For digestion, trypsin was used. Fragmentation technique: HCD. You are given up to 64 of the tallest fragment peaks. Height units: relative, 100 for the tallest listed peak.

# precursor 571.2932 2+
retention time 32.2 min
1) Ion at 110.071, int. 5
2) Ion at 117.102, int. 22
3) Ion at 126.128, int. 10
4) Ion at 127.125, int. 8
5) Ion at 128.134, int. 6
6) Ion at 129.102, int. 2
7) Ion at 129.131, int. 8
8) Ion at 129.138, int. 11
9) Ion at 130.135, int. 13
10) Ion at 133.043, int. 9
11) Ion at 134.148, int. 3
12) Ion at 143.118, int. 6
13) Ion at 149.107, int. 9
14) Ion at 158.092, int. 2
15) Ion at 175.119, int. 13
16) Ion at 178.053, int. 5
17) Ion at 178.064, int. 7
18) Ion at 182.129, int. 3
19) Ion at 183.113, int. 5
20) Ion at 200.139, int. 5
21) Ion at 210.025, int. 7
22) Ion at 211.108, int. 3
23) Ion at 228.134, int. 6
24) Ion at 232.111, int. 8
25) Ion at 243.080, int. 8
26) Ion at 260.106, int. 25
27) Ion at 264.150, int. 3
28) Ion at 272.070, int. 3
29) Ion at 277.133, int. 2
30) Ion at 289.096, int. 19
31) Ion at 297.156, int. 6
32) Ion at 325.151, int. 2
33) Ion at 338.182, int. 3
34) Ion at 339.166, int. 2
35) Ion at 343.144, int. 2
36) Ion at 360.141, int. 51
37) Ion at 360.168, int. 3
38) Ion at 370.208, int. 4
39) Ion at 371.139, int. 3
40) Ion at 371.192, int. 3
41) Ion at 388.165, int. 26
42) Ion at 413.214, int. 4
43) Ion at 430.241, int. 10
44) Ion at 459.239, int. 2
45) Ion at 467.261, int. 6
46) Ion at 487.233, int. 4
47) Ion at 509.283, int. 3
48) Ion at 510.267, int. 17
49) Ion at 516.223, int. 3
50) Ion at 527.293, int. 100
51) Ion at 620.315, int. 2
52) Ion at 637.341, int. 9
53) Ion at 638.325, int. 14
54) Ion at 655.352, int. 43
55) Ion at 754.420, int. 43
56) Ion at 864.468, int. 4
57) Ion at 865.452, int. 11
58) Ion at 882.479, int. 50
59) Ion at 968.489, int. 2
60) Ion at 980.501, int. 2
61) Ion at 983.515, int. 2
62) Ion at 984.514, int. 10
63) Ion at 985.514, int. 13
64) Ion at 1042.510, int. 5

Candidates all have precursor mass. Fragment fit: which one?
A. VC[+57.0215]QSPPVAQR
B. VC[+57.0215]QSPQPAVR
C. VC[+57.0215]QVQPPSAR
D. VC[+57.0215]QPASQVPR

Candidate C.

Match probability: 0.99
Peak labels: y5 527.293, y8 882.479, y7 754.420, y6 655.352, b3 388.165, b2 260.106, int(C[+57.0215]Q) 289.096, y5-NH3 510.267, y6-NH3 638.325, y1 175.119, y8-NH3 865.452, y4 430.241, immonium C(cam) 133.043, y6-H2O 637.341, a2 232.111, int(QV) 228.134, int(QV-CO) 200.139, y9 1042.510, y8-H2O 864.468, y4-NH3 413.214, b4 487.233, y5(2+) 264.150, y5-H2O 509.283, a3 360.168, int(C[+57.0215]QVQ) 516.223, b3-NH3 371.139, y1-NH3 158.092, a4 459.239